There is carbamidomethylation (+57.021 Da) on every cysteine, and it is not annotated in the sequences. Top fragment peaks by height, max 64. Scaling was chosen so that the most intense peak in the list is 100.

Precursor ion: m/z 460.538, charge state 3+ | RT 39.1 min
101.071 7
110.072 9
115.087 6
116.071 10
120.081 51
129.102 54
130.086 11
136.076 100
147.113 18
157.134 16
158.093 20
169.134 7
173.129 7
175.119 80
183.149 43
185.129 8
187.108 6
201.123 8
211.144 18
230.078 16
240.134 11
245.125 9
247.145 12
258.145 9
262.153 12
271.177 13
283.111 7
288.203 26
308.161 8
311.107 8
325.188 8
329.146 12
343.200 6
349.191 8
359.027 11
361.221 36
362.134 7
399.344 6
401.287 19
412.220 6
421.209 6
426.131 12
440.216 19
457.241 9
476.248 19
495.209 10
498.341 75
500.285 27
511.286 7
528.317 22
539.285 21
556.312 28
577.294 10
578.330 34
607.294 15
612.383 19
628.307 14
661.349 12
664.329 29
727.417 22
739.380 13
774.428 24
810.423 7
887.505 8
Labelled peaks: 175.12 (y1 +R), 500.29 (y4 +PVE), 311.11 (b2 +M[Oxidation]Y), 426.13 (b3 +D), 158.09 (y1-NH3), 362.13 (b3-CH4SO), 283.11 (a2), 101.07 (imm(Q)), 136.08 (imm(Y))
Shortlist:
  M[Oxidation]YDYQYPVER	90%
Molecular formula: C62H86N14O20S | Theoretical neutral mass: 1378.5864 Da | Bond coverage: 4 of 9 | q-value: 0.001 | Source protein: Cytoplasmic filament protein A (HMPREF9195_01618, A0AA87TEN0) | Protein positions: 511-520

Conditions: Experimental condition: material: cell pellet. The proteins had been digested by trypsin. Measured on Q Exactive.